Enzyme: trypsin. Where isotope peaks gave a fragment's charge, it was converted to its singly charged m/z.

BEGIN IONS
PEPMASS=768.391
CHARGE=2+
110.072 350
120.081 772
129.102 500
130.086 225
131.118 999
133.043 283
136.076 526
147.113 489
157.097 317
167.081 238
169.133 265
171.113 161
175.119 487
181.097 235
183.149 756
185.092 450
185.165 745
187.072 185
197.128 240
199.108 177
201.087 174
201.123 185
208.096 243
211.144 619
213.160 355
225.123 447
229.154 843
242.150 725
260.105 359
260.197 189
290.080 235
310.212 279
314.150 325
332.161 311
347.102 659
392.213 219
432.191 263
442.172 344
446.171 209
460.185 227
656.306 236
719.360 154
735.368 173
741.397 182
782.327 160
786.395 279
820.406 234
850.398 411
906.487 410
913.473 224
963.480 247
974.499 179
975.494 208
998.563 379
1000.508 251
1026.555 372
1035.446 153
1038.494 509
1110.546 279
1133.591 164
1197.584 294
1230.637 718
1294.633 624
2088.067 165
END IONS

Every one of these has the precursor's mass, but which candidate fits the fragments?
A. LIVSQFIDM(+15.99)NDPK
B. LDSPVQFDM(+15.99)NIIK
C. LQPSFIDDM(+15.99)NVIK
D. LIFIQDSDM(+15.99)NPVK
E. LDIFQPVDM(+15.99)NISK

Candidate C.

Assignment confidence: 99%
Fragment ions:
- F immonium, 120.08
- y1-H2O, 129.10
- y1-NH3, 130.09
- y1, 147.11
- b2-NH3, 225.12
- b2, 242.15
- y2, 260.20
- int. PSF-H2O, 314.15
- int. PSF, 332.16
- y6, 735.37
- y7-CH4SO, 786.40
- y7, 850.40
- y8, 963.48
- y9, 1110.55
- y10, 1197.58
- y11-CH4SO, 1230.64
- y11, 1294.63